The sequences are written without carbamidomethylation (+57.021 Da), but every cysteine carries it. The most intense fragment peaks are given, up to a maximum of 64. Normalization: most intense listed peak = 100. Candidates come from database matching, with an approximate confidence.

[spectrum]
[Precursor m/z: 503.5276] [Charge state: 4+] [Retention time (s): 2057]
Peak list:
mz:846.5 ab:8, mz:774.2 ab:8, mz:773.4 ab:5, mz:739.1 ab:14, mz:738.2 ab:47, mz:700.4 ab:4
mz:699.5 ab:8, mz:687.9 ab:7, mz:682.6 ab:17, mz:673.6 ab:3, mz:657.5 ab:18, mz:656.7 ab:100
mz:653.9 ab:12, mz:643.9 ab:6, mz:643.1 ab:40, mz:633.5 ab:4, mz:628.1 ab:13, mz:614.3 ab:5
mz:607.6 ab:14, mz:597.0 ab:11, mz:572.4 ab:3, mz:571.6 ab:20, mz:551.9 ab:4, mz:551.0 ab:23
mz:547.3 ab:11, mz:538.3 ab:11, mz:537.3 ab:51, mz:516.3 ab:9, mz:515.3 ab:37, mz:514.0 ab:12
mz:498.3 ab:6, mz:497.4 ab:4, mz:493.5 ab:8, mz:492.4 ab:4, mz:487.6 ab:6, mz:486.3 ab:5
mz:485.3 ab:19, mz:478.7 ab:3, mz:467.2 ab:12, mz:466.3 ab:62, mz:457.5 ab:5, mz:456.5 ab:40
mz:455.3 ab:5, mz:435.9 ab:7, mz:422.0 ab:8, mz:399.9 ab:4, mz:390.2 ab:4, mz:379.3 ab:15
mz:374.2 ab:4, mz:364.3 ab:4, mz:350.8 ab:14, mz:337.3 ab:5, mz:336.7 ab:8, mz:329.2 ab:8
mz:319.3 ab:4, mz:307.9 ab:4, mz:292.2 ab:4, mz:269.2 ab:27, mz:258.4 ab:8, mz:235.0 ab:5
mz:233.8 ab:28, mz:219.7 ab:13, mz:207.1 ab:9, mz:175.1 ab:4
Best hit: RATHAYGLDDIAIVPSRR (confidence 0.99)
Modifications: none | Calculated mass: 2010.0759 Da | Bonds covered: 13 of 17 | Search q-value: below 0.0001 | Measured neutral mass: 2010.081 Da | Order taken from the database: R1-T3, P15-R17
Peak assignments:
175.1  y1
515.3  y4
258.4  y4++
614.3  y5
456.5  y8++
514.0  y9++
571.6  y10++
628.1  y11++
656.7  y12++
738.2  y13++
773.4  y14++
329.2  b3
466.3  b4
233.8  b4++
537.3  b5
269.2  b5++
350.8  b6++
379.3  b7++
493.5  b9++
551.0  b10++
607.6  b11++
643.1  b12++
699.5  b13++
498.3  y4-NH3
467.2  b4 isotope
516.3  y4 isotope
538.3  b5 isotope

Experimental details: Origin (species): Cutibacterium granulosum DSM 20700. Protein cleavage by trypsin. Fragmentation was carried out by CID, with Orbitrap Fusion Lumos as the instrument. Low-resolution MS/MS; allow 0.5 m/z on fragment masses.